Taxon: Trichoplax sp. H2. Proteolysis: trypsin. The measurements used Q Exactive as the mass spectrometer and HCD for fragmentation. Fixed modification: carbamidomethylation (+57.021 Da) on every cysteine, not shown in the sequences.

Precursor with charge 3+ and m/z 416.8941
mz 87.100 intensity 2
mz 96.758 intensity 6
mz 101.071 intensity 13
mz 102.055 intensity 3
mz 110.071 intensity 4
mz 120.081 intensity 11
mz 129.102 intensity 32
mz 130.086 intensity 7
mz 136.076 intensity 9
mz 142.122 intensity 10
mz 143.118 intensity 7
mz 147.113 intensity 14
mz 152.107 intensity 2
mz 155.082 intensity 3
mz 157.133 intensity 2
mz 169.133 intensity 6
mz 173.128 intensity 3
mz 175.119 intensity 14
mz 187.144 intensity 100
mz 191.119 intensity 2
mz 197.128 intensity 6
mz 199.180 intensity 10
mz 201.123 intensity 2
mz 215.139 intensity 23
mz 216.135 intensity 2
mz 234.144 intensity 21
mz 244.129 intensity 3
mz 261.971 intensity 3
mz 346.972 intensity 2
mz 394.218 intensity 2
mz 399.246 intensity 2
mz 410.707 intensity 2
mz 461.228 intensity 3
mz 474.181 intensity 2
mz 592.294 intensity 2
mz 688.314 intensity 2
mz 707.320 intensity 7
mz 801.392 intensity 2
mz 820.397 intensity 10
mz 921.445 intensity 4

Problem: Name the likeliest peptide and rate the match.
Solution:
#1 TLLTLDDKDSK (prob. 99%)

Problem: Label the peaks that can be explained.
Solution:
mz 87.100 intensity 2 ?
mz 96.758 intensity 6 ?
mz 101.071 intensity 13 ?
mz 102.055 intensity 3 ?
mz 110.071 intensity 4 ?
mz 120.081 intensity 11 ?
mz 129.102 intensity 32 y1-H2O+
mz 130.086 intensity 7 y1-NH3+
mz 136.076 intensity 9 ?
mz 142.122 intensity 10 ?
mz 143.118 intensity 7 ?
mz 147.113 intensity 14 y1+
mz 152.107 intensity 2 ?
mz 155.082 intensity 3 ?
mz 157.133 intensity 2 ?
mz 169.133 intensity 6 ?
mz 173.128 intensity 3 ?
mz 175.119 intensity 14 ?
mz 187.144 intensity 100 a2+
mz 191.119 intensity 2 ?
mz 197.128 intensity 6 b2-H2O+
mz 199.180 intensity 10 ?
mz 201.123 intensity 2 ?
mz 215.139 intensity 23 b2+
mz 216.135 intensity 2 y2-H2O+
mz 234.144 intensity 21 y2+
mz 244.129 intensity 3 internal DK
mz 261.971 intensity 3 ?
mz 346.972 intensity 2 ?
mz 394.218 intensity 2 ?
mz 399.246 intensity 2 ?
mz 410.707 intensity 2 y7++
mz 461.228 intensity 3 y8++
mz 474.181 intensity 2 internal DDKD
mz 592.294 intensity 2 y5+
mz 688.314 intensity 2 ?
mz 707.320 intensity 7 y6+
mz 801.392 intensity 2 ?
mz 820.397 intensity 10 y7+
mz 921.445 intensity 4 y8+

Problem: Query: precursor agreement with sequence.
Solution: The calculated m/z equals 416.8942; accordingly, the error equals -0.3 ppm.

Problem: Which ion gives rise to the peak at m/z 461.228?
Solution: m/z 461.228 is identified as y8++, representing the last 8 residues (TLDDKDSK), charge 2+.

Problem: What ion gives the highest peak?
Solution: The signal at m/z 187.144 corresponds to a2+, namely the first 2 residues (TL), charge 1+, minus CO.

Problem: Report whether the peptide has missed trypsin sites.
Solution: No cut occurred after K8, so the count is 1.